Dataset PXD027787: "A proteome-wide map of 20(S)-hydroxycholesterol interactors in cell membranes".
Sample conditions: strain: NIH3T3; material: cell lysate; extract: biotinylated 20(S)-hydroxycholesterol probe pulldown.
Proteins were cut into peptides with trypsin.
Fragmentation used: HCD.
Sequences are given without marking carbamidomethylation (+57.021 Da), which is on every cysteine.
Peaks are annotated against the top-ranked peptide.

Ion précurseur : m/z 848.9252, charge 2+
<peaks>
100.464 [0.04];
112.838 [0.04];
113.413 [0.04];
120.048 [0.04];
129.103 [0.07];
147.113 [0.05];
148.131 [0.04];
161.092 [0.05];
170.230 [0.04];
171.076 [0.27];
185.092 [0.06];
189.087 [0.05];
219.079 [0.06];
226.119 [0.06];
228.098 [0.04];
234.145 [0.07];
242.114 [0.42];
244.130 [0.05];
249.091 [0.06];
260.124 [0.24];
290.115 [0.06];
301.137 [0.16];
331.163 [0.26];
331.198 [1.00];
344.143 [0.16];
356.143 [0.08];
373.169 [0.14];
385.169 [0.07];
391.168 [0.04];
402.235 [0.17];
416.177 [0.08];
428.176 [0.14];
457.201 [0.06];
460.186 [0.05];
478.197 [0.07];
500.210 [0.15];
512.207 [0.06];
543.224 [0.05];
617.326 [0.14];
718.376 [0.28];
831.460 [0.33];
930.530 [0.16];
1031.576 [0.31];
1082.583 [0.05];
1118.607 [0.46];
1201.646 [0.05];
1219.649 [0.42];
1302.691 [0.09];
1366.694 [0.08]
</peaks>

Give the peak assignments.
y1 +K	147.113
y2 +S	234.145
y3 +P	331.198
y4 +A	402.235
y6 +NT	617.326
y7 +T	718.376
y8 +L	831.460
y9 +V	930.530
y10 +T	1031.576
y11 +S	1118.607
y12 +T	1219.649
y13 +M(+15.99)	1366.694
b2 +ST	189.087
b3 +A	260.124
b4 +A	331.163
b5 +M(+15.99)	478.197
y1-H2O	129.103
y12-H2O	1201.646
y13-CH4SO	1302.691
b2-H2O	171.076
b3-H2O	242.114
b5-H2O	460.186
a2	161.092
int. PS	185.092
int. AM(+15.99)	219.079
int. TAA-H2O	226.119
int. TAA	244.130
int. M(+15.99)T	249.091
int. AAM(+15.99)	290.115
int. TAAM(+15.99)	391.168

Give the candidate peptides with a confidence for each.
STAAM(+15.99)TSTVLTNTAPSK (prob. 0.99)